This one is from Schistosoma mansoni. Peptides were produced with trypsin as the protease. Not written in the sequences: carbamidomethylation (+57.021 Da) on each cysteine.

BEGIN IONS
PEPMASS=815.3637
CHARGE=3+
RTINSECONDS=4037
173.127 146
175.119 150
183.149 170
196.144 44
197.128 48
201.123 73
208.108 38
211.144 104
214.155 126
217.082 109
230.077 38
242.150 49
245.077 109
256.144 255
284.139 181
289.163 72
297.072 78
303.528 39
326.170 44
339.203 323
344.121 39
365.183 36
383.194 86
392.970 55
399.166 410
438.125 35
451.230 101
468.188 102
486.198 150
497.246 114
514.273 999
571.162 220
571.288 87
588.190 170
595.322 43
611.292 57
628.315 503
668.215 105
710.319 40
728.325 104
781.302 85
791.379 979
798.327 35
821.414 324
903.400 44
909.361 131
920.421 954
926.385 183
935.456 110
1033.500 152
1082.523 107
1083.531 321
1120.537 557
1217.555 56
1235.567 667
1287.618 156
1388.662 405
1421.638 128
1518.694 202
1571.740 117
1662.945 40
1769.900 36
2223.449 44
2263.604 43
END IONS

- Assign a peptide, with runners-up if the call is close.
  DEDNNPLQPWDSLEYNPQNR
Certainty: confident, 99%
Alternative assignments: none

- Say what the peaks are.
  int. SL-CO = 173.13, y1 = 175.12, int. PL-CO = 183.15, int. SL = 201.12, int. PL = 211.14, int. LQ-CO = 214.16, a2 = 217.08, int. DN = 230.08, int. LQ = 242.15, b2 = 245.08, int. PW-CO = 256.14, int. PW = 284.14, y2 = 289.16, int. PLQ = 339.20, int. DNN = 344.12, int. PWD = 399.17, int. PWDS = 486.20, y4-NH3 = 497.25, y4 = 514.27, b5-NH3 = 571.16, b5 = 588.19, y5-NH3 = 611.29, y5 = 628.32, b6-NH3 = 668.22, int. PWDSLE = 728.33, b7-NH3 = 781.30, y6 = 791.38, b7 = 798.33, y7-NH3 = 903.40, b8-NH3 = 909.36, y7 = 920.42, b8 = 926.39, y8 = 1033.50, y9 = 1120.54, y10-H2O = 1217.56, y10 = 1235.57, y11 = 1421.64, y12 = 1518.69

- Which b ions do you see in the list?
  b2, b5, b7 and b8.

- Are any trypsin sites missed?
  No, none.